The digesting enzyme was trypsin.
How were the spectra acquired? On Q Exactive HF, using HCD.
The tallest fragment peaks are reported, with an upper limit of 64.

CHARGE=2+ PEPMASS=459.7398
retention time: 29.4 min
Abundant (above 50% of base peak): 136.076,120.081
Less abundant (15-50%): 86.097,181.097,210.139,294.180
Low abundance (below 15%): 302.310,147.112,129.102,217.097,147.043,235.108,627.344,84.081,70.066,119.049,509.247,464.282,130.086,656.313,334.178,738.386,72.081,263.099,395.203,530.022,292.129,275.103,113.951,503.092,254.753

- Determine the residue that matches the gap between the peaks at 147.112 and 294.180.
  The observed gap, 147.068, agrees with the residue mass of phenylalanine (F), 147.068.

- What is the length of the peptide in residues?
  It has 7 residues.

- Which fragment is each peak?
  [(84.081, "Imm-K-NH3"), (86.097, "Imm-L/I"), (120.081, "Imm-F"), (129.102, "y1-H2O"), (130.086, "y1-NH3"), (136.076, "Imm-Y"), (147.112, "y1"), (275.103, "b2-NH3"), (292.129, "b2"), (294.180, "y2"), (464.282, "y4"), (627.344, "y5"), (738.386, "y6-NH3")]

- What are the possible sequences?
  YQYGIFK [0.95]

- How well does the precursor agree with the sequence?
  theoretical_mz=459.7396; error=+0.4 ppm.

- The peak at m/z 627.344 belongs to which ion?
  The ion y5 gives the peak at m/z 627.344; it corresponds to the last 5 residues (YGIFK), charge 1+.

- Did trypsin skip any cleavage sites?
  No site was missed.